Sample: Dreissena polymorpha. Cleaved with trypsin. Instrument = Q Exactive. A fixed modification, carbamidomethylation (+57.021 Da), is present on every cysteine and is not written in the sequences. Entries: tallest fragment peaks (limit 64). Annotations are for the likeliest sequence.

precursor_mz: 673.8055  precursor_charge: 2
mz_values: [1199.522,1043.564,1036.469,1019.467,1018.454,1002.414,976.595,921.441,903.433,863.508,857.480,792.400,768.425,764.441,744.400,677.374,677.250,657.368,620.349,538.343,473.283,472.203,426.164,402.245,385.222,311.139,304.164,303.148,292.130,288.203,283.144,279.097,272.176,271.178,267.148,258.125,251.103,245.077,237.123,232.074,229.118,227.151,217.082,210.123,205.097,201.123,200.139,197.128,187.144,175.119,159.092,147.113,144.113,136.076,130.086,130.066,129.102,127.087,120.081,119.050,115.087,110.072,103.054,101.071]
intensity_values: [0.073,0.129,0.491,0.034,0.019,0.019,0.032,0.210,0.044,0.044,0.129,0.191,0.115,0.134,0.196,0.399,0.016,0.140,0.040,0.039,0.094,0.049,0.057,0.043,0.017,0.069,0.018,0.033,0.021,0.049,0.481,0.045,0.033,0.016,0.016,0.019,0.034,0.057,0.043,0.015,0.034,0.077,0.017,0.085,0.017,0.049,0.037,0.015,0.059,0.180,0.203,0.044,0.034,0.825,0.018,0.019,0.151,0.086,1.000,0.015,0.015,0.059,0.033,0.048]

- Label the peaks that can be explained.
  120.081 (Imm-F); 136.076 (Imm-Y); 1036.469 (y9); 283.144 (a2); 677.374 (y6); 921.441 (y8); 792.400 (y7); 175.119 (y1); 473.283 (y4); 1199.522 (y10); 311.139 (b2); 245.077 (internal DE); 426.164 (b3); 288.203 (y2); 279.097 (internal YD); 903.433 (y8-H2O); 402.245 (y3); 620.349 (y5); 251.103 (internal YD-CO); 1018.454 (y9-H2O); 385.222 (y3-NH3); 205.097 (internal GF); 217.082 (internal DE-CO); 271.178 (y2-NH3)

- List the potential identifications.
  {"FYDEDGFANLR": 0.99}

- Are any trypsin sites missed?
  None.

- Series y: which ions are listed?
  y1, y2, y3, y4, y5, y6, y7, y8, y9 and y10.

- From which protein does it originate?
  Translocon-associated protein subunit delta (DPMN_004582, A0A9D4MRZ3), residues 107 to 117.